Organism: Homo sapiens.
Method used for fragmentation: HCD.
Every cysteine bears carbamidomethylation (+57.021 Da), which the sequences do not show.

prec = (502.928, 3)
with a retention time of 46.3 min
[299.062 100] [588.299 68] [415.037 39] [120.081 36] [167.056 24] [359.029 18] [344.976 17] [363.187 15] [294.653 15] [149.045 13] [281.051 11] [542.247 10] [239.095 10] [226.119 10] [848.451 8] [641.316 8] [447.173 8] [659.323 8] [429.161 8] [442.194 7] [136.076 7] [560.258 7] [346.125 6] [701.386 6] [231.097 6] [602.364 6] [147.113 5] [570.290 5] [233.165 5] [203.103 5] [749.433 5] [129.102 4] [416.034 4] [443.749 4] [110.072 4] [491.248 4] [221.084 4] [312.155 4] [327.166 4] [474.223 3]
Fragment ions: 147.113 is y1 +K, 363.187 is y3 +TD, 491.248 is y4 +Q, 588.299 is y5 +P, 294.653 is y5++, 701.386 is y6 +L, 848.451 is y7 +F, 231.097 is b2 +TE, 346.125 is b3 +D, 447.173 is b4 +T, 560.258 is b5 +I, 659.323 is b6 +V, 129.102 is y1-H2O, 474.223 is y4-NH3, 570.290 is y5-H2O, 429.161 is b4-H2O, 542.247 is b5-H2O, 641.316 is b6-H2O, 203.103 is a2, 226.119 is internal PQ, 327.166 is internal PQT, 442.194 is internal PQTD, 120.081 is Imm-F
Candidate peptides:
1. TEDTIVFLPQTDK (confidence 0.99)
Modifications: none | Molecular formula: C67H107N15O24 | Theoretical neutral mass: 1505.7613 Da | Cleavages seen: 10 of 12 | Protein match: Prostaglandin-H2 D-isomerase (PTGDS, P41222) | Neutral mass: 1505.762 Da | Order not fixed by the main ion series: T1-E2, T11-D12